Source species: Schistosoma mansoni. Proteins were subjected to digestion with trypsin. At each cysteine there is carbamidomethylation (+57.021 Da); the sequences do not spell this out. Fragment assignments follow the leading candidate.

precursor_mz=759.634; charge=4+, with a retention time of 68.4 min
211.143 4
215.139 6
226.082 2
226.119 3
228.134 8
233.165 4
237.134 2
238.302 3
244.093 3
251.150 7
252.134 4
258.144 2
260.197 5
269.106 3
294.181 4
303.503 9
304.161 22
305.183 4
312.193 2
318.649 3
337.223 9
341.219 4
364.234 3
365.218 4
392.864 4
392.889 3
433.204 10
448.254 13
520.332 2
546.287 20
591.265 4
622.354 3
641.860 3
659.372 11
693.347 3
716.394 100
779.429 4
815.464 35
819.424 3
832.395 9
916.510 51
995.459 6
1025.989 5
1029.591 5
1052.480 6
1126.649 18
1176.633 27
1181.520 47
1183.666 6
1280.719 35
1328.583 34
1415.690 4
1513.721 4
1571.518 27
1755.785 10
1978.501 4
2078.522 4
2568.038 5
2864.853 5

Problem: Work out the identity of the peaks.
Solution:
int. PL: 211.143
int. LT: 215.139
int. NE-H2O: 226.082
int. NE: 244.093
b2: 251.150
int. PGP: 252.134
int. TVG: 258.144
int. PLT-H2O: 294.181
y2: 304.161
int. PLT: 312.193
b3: 364.234
int. PGPL: 365.218
y3: 433.204
y4: 546.287
b10 2+: 591.265
y5: 659.372
y6: 716.394
y7: 815.464
b7: 832.395
y8: 916.510
b8: 995.459
y9: 1029.591
b9: 1052.480
y10: 1126.649
b10: 1181.520
y11: 1183.666
y12: 1280.719
b11: 1328.583
b15: 1755.785

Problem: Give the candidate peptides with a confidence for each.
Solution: {"LHLHDTDYGEFLANEPGPLTVGIIEER": "very high, 99%"}

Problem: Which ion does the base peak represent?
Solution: The annotation at m/z 716.394 is y6, which stands for the last 6 residues (GIIEER), charge 1+.

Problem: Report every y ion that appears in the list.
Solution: y2, y3, y4, y5, y6, y7, y8, y9, y10, y11 and y12.

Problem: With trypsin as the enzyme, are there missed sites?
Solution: Zero missed sites.

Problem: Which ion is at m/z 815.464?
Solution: The identity of the m/z 815.464 peak is y7: the last 7 residues (VGIIEER), charge 1+.